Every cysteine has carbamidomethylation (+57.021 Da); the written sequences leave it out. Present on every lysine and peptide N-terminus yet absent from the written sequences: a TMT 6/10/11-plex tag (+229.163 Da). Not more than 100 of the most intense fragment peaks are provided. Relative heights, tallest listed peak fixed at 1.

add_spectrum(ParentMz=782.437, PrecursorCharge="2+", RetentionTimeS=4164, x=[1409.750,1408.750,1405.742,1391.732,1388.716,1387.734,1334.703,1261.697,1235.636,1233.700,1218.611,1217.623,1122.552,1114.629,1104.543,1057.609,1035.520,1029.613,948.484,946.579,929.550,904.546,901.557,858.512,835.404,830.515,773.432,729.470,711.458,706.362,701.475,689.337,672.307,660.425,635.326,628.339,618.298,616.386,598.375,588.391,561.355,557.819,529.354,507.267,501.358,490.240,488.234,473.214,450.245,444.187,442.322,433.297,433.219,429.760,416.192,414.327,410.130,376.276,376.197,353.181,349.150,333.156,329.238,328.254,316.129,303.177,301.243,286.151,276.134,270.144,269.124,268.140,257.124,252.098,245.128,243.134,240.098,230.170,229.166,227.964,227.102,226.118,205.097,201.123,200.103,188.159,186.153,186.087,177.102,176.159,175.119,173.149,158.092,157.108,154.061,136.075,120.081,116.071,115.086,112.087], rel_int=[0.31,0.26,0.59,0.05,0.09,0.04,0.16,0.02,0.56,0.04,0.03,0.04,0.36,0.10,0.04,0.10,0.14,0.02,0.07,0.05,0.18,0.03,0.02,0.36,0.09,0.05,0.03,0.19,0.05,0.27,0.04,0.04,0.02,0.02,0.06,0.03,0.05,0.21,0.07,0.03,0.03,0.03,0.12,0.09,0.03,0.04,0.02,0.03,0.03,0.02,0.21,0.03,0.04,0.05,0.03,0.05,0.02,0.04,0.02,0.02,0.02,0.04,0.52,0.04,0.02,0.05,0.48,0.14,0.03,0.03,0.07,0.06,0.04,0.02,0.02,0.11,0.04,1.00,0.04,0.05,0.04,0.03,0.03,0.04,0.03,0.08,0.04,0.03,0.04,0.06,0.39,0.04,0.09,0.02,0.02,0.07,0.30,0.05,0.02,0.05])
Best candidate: VLSSLEAQGFQR
Estimated probability: 99%
Modified residues: only the fixed ones; Chemical formula: C66[13C]4H115N18[15N]O21; Calculated monoisotopic mass: 1562.8619 Da; Explained intensity: 72%; Bond coverage: 11 of 11; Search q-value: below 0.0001; From protein: Anillin (scra, Q9V4P1); Protein positions: 272-283; Organism: Drosophila melanogaster; Residues whose order the peaks leave open: none
Matched peaks:
ion	m/z
imm. R-17	112.09
imm. F	120.08
y1-18	157.11
y1-17	158.09
y1	175.12
GF-28 internal	177.10
QG internal	186.09
AQ internal	200.10
LS internal	201.12
GF internal	205.10
intact tag	230.17
LE internal	243.13
AQG internal	257.12
FQ internal	276.13
y2-17	286.15
a1	301.24
y2	303.18
b1	329.24
QGF internal	333.16
a2	414.33
y3-17	433.22
b2	442.32
y3	450.25
y4-17	490.24
a3	501.36
y4	507.27
b3	529.35
a4	588.39
b4-18	598.38
b4	616.39
y5-17	618.30
y5	635.33
y6-17	689.34
a5	701.48
y6	706.36
b5-18	711.46
b5	729.47
parent-18^2	773.43
a6	830.52
y7	835.40
b6	858.51
a7	901.56
b7	929.55
y8	948.48
a8	1029.61
y9	1035.52
b8	1057.61
y10-18	1104.54
b9	1114.63
y10	1122.55
y11-18	1217.62
y11-17	1218.61
a10	1233.70
y11	1235.64
b10	1261.70

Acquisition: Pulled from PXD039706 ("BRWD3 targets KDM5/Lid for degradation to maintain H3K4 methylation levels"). The biological source of the sample is Drosophila melanogaster. Recorded for this sample: material: embryos; time: 18-24 h after egg laying; extract: anti-HA immunoprecipitation; mixed conditions: BRWD3-HA IP and Oregon-R control IP, 3 replicates each. Proteolytic enzyme: trypsin. Instrument: Orbitrap Fusion, HCD.